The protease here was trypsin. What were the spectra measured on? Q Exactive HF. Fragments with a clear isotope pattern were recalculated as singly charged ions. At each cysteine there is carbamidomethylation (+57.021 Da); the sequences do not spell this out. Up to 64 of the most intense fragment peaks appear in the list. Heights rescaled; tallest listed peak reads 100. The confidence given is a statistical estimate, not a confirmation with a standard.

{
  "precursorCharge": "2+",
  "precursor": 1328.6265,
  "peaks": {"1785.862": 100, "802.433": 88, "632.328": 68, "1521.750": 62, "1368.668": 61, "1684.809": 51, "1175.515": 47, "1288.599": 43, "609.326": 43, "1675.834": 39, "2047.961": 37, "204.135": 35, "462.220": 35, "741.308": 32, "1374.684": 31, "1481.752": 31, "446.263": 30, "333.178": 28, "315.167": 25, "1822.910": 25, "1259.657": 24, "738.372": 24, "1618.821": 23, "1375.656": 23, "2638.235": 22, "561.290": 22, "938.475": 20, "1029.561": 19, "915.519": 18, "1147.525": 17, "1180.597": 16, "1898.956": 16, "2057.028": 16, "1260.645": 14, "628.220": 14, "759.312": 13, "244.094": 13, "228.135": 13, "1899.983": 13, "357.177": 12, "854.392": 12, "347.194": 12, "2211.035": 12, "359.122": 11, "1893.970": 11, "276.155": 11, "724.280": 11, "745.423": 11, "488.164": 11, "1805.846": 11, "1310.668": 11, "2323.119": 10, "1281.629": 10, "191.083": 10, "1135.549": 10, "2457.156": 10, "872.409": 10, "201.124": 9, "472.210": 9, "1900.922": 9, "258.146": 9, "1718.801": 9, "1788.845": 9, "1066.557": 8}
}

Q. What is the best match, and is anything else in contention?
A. SLGFDENAFGHISTGGGASLEYLEGK 0.99

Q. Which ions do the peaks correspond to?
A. 201.124 (b2), 204.135 (y2), 244.094 (internal EN), 258.146 (b3), 315.167 (y3-H2O), 333.178 (y3), 359.122 (internal DEN), 446.263 (y4), 609.326 (y5), 738.372 (y6), 938.475 (y8), 1066.557 (y10), 1147.525 (a11), 1175.515 (b11), 1180.597 (y12), 1281.629 (y13), 1288.599 (b12), 1368.668 (y14), 1481.752 (y15), 1618.821 (y16), 1675.834 (y17), 1718.801 (b18), 1822.910 (y18), 1893.970 (y19), 2047.961 (b21), 2211.035 (b22)